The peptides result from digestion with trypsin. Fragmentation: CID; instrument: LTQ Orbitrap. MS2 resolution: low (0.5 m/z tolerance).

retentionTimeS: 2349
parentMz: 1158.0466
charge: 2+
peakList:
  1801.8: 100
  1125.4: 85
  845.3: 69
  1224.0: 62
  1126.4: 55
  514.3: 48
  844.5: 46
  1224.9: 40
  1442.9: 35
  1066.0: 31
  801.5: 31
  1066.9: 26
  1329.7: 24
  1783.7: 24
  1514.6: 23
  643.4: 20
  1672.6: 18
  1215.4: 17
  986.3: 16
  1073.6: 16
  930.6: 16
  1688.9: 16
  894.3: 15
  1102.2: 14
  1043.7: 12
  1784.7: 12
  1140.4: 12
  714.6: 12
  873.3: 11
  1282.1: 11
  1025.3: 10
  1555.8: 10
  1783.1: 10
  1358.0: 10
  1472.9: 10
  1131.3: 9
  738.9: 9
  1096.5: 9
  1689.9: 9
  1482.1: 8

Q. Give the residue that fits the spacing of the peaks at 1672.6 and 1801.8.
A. Peak-to-peak difference 129.2; matches glutamate (E), residue mass 129.0.

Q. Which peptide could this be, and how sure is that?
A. DSEEVEAILNGDLESAEPLER
How sure: firm, 99%

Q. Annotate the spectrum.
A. {"514.3": "y4", "643.4": "y5", "714.6": "y6", "801.5": "y7", "930.6": "y8", "1043.7": "y9", "1215.4": "y11", "1329.7": "y12", "1442.9": "y13", "1555.8": "y14", "873.3": "b8", "986.3": "b9", "1514.6": "b14", "1672.6": "b16", "1801.8": "b17", "1783.7": "b17-18", "1140.4": "b11-17 or y10-18", "1784.7": "b17-18 iso1"}

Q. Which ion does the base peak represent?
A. The peak at m/z 1801.8 comes from b17, that is, the first 17 residues (DSEEVEAILNGDLESAE), charge 1+.

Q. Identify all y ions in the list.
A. y4, y5, y6, y7, y8, y9, y11, y12, y13 and y14.

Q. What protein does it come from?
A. Short transient receptor potential channel 3 (Trpc3, Q9QZC1), residues 341 to 361.